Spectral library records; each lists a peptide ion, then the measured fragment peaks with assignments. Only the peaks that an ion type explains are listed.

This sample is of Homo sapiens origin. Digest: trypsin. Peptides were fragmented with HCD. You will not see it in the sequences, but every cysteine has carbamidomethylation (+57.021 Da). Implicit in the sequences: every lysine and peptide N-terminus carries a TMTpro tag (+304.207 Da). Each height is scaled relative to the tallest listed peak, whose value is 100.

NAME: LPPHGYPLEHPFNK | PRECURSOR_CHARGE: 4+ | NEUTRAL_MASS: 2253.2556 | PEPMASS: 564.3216
mz,Int.,Annotation
110.071,72.3,imm(H)
120.081,5.4,imm(F)
136.075,3.9,imm(Y)
183.149,6.4,int PL-CO
195.087,3.2,int HG
207.124,2.3,int PH-CO
211.144,6.2,int PL
217.133,20.4,int PF-CO
235.118,6.7,int PH
245.128,7.2,int PF
249.098,2.4,int EH-H2O
267.108,5.3,int EH
305.215,10.4,whole tag
340.186,9.6,int PLE
358.150,3.5,int HGY
359.205,3.4,y6³⁺
375.236,14.8,b4²⁺
389.193,3.9,int PPHG
390.304,8.8,a1
403.746,34.2,b5²⁺
418.299,100.0,b1
451.320,14.4,y1
477.244,6.9,int PLEH
485.278,16.3,b6²⁺
515.352,6.8,b2
533.804,3.0,b7²⁺
548.338,3.0,y2-NH3
552.254,6.8,int PPHGY
590.346,4.7,b8²⁺
590.848,5.1,b8²⁺ isotope
643.365,5.2,y8²⁺
643.865,6.1,y8²⁺ isotope
654.866,7.8,b9²⁺
655.367,12.1,b9²⁺ isotope
712.432,23.7,y3
749.465,2.5,b4
806.487,2.4,b5
809.484,30.4,y4
969.546,5.3,b6
Confidence: 99%

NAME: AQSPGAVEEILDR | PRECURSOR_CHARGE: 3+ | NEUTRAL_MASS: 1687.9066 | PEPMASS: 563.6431
mz,Int.,Annotation
158.092,26.2,y1-NH3
175.119,100.0,y1
226.119,21.1,int PGA
272.134,11.3,y2-H2O
273.119,11.3,y2-NH3
290.146,12.2,y2
305.215,41.7,whole tag
348.258,11.8,a1
376.252,50.1,b1
403.229,15.8,y3
476.317,11.1,a2
504.311,51.6,b2
573.332,18.1,b3-H2O
591.342,58.4,b3
745.416,21.7,b5
774.396,37.5,y6
775.397,38.0,y6 isotope
816.453,15.3,b6
873.464,20.3,y7
1001.524,19.1,y9
Confidence: 99%

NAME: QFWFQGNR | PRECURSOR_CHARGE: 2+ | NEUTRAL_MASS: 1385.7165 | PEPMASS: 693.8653
mz,Int.,Annotation
112.087,28.0,imm(R-NH3)
120.081,76.0,imm(F)
158.092,36.1,y1-NH3
159.091,49.2,imm(W)
175.119,100.0,y1
272.135,30.2,y2-NH3
305.215,54.2,whole tag
329.156,19.9,y3-NH3
346.183,28.4,y3
405.280,21.5,a1
433.274,86.1,b1
457.214,19.9,y4-NH3
462.213,16.3,int WFQ
474.241,26.2,y4
552.346,21.9,a2
580.342,91.0,b2
604.280,20.9,y5-NH3
621.309,32.8,y5
738.425,39.3,a3
766.422,70.3,b3
807.388,43.4,y6
885.494,16.7,a4
913.489,33.3,b4
954.454,64.8,y7
1041.552,15.2,b5
Confidence: 99%

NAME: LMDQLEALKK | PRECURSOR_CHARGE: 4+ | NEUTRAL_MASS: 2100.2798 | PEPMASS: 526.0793
mz,Int.,Annotation
215.139,4.9,int LE-CO
225.123,3.4,int LE-H2O
243.134,8.5,int LE
244.092,15.4,int DQ
247.074,12.2,int MD
305.215,26.5,whole tag
390.304,12.6,a1
418.299,95.9,b1
442.315,49.2,y2²⁺
451.320,44.5,y1
498.857,37.6,y3²⁺
534.375,65.4,y4²⁺
549.339,71.0,b2
589.891,16.5,y5-H2O²⁺
598.896,54.0,y5²⁺
617.431,4.5,int ALK
655.437,14.5,y6²⁺
664.365,87.2,b3
746.472,4.1,int EALK
764.429,15.8,a4
774.413,3.8,b4-H2O
775.401,3.4,b4-NH3
792.423,100.0,b4
905.512,8.6,b5
Confidence: 99%

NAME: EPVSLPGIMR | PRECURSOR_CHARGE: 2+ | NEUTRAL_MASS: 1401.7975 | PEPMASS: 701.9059
mz,Int.,Annotation
112.087,2.6,imm(R-NH3)
155.081,6.7,int PG
158.092,2.7,y1-NH3
175.119,29.1,y1
268.165,15.3,int LPG
284.160,8.0,int PVS
289.132,4.6,y2-NH3
305.214,3.6,whole tag
306.157,3.4,y2
397.243,2.7,int PVSL
399.204,4.8,int PGIM
406.262,17.6,a1
434.258,54.0,b1
531.302,3.0,b2
556.290,26.4,y5-NH3
573.316,23.8,y5
602.387,2.8,a3
630.376,7.5,b3
669.376,2.5,y6-NH3
686.399,6.0,y6
692.902,2.6,p-H2O²⁺
699.399,6.1,b4-H2O
717.409,19.8,b4
773.434,9.3,y7
812.484,4.8,b5-H2O
830.490,17.6,b5
872.500,4.3,y8
952.535,4.8,y9-NH3
969.551,100.0,y9
984.571,6.2,b7
1097.646,2.6,b8
Confidence: 99%